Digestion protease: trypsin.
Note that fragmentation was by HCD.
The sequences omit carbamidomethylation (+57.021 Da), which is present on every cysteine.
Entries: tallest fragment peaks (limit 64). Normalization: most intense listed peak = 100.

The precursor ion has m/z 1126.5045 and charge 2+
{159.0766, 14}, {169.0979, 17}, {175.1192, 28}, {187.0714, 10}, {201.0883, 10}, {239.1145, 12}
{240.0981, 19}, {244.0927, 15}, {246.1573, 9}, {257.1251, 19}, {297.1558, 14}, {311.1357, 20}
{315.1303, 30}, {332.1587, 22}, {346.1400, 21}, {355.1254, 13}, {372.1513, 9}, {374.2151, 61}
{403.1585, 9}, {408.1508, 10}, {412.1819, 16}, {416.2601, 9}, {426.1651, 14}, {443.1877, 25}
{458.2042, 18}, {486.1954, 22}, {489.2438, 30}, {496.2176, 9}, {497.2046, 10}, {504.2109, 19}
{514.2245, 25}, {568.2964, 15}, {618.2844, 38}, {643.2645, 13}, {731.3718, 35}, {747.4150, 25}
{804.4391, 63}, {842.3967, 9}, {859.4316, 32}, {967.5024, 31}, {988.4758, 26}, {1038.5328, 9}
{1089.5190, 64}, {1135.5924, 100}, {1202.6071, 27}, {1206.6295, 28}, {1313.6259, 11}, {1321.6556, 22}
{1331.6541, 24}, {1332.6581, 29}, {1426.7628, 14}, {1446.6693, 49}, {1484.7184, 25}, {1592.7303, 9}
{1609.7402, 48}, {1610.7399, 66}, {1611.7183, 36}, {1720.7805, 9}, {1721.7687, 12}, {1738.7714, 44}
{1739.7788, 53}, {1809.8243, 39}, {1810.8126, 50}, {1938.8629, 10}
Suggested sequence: ADQQAEYDELTEQLEDQAR (0.99)
Chemical formula: C92H142N26O40; Calculated mass: 2250.9877 Da; Share of listed intensity explained: 62%; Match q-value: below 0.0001; Observed mass: 2250.994 Da; Stretches of unproven order: A1-D2
Annotation: 175.1192: y1 | 246.1573: y2 | 374.2151: y3 | 489.2438: y4 | 618.2844: y5 | 731.3718: y6 | 859.4316: y7 | 988.4758: y8 | 1089.5190: y9 | 1202.6071: y10 | 1331.6541: y11 | 1446.6693: y12 | 1609.7402: y13 | 1738.7714: y14 | 1809.8243: y15 | 187.0714: b2 | 315.1303: b3 | 443.1877: b4 | 514.2245: b5 | 643.2645: b6 | 842.3967: y7-NH3 | 1313.6259: y11-H2O | 1592.7303: y13-NH3 | 1720.7805: y14-H2O | 1721.7687: y14-NH3 | 426.1651: b4-NH3 | 496.2176: b5-H2O | 497.2046: b5-NH3 | 159.0766: a2 | 201.0883: internal AE | 244.0927: internal DQ | 257.1251: internal QQ | 372.1513: internal DQQ | 1332.6581: y11 M+1 | 1610.7399: y13 M+1 | 1739.7788: y14 M+1 | 1810.8126: y15 M+1